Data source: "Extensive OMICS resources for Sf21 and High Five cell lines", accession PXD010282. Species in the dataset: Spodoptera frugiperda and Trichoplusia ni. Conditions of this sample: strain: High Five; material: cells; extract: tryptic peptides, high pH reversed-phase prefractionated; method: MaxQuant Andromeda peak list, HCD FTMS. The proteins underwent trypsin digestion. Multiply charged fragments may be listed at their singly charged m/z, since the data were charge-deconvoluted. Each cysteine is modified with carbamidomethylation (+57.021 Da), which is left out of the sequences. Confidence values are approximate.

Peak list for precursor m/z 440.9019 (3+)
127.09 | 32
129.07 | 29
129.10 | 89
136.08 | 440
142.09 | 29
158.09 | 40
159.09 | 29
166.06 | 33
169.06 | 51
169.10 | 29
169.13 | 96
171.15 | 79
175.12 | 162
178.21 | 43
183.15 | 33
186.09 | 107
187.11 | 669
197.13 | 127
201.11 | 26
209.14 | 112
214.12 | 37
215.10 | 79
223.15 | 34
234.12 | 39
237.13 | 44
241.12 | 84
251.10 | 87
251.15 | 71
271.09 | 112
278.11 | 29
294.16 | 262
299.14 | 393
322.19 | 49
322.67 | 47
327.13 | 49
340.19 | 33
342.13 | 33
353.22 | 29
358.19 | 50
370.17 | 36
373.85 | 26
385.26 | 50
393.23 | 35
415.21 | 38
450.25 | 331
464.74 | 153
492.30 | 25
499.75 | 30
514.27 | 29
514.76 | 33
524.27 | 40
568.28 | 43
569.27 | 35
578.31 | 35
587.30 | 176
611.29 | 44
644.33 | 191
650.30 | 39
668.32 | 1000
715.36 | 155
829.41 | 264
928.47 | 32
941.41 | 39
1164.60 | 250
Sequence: [Carbamyl]-LHVVNAGHQFR 0.75
Measured neutral mass: 1319.684 Da
Peak assignments:
  450.25 y3
  829.41 y7
  294.16 b2
  1164.60 y10
  644.33 y5
  587.30 y4
  175.12 y1
  715.36 y6
  464.74 y8++
  129.10 a1
  358.19 y6++
  322.19 y2
  322.67 y5++
  158.09 y1-NH3
  415.21 y7++
  393.23 b3
  928.47 y8
  514.27 y9++
  492.30 b4